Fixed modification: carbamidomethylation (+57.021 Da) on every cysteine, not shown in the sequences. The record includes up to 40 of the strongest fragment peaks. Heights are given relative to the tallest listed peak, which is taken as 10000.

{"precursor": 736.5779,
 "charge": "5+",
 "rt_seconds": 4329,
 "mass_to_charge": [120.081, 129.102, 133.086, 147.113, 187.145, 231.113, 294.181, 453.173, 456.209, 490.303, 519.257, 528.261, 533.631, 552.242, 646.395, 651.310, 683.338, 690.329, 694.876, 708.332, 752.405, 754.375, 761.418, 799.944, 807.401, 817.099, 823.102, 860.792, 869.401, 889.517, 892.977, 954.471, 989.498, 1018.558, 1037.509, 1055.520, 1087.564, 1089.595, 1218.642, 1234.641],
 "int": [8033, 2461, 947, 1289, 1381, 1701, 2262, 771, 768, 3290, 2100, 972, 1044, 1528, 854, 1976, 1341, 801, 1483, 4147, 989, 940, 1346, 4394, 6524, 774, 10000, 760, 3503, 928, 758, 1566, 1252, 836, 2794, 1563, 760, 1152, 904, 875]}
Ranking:
#1 EGHEVVGVFTIPDK[+86.0004]DGKADPLGLEAEKDGVPVFK	55%
#2 EGHEVVGVFTIPDKDGK[+86.0004]ADPLGLEAEKDGVPVFK	40%
These differ only in where the modification sits.
Protein: Cytosolic 10-formyltetrahydrofolate dehydrogenase (Aldh1l1, Q8R0Y6)
Neutral mass: 3677.853 Da
Fragment matches (best match): 147.11 is y1 +K | 294.18 is y2 +F | 490.30 is y4 +PV | 646.40 is y6 +GV | 761.42 is y7 +D | 889.52 is y8 +K | 1018.56 is y9 +E | 1089.60 is y10 +A | 1218.64 is y11 +E | 694.88 is y13²⁺ +GL | 799.94 is y15²⁺ +PL | 533.63 is y15³⁺ | 892.98 is y17²⁺ +AD | 453.17 is b4 | 552.24 is b5 +V | 651.31 is b6 +V | 708.33 is b7 +G | 807.40 is b8 +V | 954.47 is b9 +F | 1055.52 is b10 +T | 528.26 is b10²⁺ | 129.10 is y1-H2O | 1037.51 is b10-H2O | 519.26 is b10-H2O²⁺ | 120.08 is imm F

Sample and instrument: Sample source (organism): Mus musculus. Sample details: material: liver; genotype: Acsf3 knockdown (sh-Acsf3); time: 21 hour; extract: anti-malonyl-lysine antibody enrichment; spike-in: heavy SILAC liver reference mix. Proteolysis: trypsin. Fragment spectra were generated by HCD and measured on Orbitrap Exploris 480.